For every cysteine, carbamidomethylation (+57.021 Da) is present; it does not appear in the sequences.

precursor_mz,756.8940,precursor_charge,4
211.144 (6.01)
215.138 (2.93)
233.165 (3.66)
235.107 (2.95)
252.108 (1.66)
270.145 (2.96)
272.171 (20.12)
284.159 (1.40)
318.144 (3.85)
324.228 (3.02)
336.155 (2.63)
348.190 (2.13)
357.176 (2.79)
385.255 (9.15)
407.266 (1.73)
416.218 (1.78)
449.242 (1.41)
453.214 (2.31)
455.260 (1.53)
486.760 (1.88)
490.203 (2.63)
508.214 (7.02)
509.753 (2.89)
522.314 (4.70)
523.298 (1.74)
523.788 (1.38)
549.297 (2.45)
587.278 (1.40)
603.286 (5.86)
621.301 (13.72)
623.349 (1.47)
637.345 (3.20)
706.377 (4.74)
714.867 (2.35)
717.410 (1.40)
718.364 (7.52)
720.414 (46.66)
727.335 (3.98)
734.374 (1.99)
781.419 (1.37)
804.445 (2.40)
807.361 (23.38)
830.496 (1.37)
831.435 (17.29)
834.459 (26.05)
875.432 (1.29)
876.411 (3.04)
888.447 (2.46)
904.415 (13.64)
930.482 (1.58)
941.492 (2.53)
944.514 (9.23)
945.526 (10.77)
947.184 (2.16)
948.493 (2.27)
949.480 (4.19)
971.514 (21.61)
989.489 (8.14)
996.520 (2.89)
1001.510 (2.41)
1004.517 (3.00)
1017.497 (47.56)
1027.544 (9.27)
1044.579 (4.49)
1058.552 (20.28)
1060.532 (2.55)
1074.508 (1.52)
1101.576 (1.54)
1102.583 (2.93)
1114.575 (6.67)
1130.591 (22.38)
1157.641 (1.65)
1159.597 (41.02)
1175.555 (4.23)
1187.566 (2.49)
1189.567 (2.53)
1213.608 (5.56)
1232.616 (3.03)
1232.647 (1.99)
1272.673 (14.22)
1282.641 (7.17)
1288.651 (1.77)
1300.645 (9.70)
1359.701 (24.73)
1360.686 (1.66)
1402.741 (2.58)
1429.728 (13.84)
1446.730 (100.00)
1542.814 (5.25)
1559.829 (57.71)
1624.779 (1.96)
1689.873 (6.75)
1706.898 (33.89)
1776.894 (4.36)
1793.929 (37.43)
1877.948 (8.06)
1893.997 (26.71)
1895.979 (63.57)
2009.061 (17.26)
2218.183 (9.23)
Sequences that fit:
1) GEPGTHDLPLLTSFLSSITSHNPTHLPR, 99%
Mods: none; Monoisotopic mass: 3023.5465 Da; Cleavages seen: 18 of 27; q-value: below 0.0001; Residues whose order the peaks leave open: G1-L8, P23-T24, P27-R28
Fragment annotation:
272.171 → y2
385.255 → y3
522.314 → y4
720.414 → y6
834.459 → y7
971.514 → y8
1058.552 → y9
1159.597 → y10
1272.673 → y11
1359.701 → y12
1446.730 → y13
1559.829 → y14
1706.898 → y15
1793.929 → y16
2218.183 → y20
807.361 → b8
904.415 → b9
1017.497 → b10
1130.591 → b11
1429.728 → y13-NH3
714.867 → y13-H2O++
1542.814 → y14-NH3
1689.873 → y15-NH3
1776.894 → y16-NH3
1877.948 → y17-NH3
1157.641 → y21-NH3++
1213.608 → b12-H2O
1300.645 → b13-H2O
1102.583 → a11
211.144 → internal LP
215.138 → internal LT
235.107 → internal SF
252.108 → internal HN
318.144 → internal TSF-H2O
324.228 → internal LPL
336.155 → internal TSF
348.190 → internal SFL
449.242 → internal LTSF
508.214 → internal PGTHD
621.301 → internal PGTHDL
Likely also present: LNELVDIIIESGAK (2+), giving b3 357.176, y7 717.410, y8 830.496, y9 945.526

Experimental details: Species sampled: Sordaria macrospora. Protease used: trypsin.